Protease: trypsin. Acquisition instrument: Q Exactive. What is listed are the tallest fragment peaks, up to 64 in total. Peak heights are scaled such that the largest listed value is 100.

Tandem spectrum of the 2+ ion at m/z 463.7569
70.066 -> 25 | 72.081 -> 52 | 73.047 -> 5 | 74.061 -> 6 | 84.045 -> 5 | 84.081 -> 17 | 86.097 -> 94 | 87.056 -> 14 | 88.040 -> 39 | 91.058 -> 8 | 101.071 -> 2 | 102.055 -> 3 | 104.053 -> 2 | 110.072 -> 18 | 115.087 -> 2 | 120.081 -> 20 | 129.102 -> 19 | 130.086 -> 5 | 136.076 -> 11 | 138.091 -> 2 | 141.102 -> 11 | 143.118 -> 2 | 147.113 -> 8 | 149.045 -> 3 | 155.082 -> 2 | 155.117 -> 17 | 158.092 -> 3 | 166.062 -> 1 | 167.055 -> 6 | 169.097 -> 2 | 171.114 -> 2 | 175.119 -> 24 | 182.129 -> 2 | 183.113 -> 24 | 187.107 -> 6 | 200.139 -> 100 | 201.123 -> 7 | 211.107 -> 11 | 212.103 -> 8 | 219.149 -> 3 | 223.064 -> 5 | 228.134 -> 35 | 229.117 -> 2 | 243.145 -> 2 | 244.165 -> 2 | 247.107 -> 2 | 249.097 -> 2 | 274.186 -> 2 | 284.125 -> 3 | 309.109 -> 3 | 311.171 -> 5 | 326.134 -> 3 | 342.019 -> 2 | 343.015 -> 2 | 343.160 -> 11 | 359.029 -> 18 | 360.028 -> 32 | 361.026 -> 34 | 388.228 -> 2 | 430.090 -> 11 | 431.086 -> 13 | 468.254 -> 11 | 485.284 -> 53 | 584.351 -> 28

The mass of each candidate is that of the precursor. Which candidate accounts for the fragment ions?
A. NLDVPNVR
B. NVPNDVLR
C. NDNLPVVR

Option A, NLDVPNVR.

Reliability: 99%
Interpreted peaks: 175.119 = y1 | 274.186 = y2 | 388.228 = y3 | 485.284 = y4 | 243.145 = y4^2 | 584.351 = y5 | 228.134 = b2 | 343.160 = b3 | 158.092 = y1-NH3 | 468.254 = y4-NH3 | 211.107 = b2-NH3 | 326.134 = b3-NH3 | 87.056 = a1 | 200.139 = a2 | 201.123 = internal-LD-CO | 212.103 = internal-PN | 229.117 = internal-LD | 311.171 = internal-VPN | 70.066 = imm. P | 72.081 = imm. V | 86.097 = imm. L/I | 88.040 = imm. D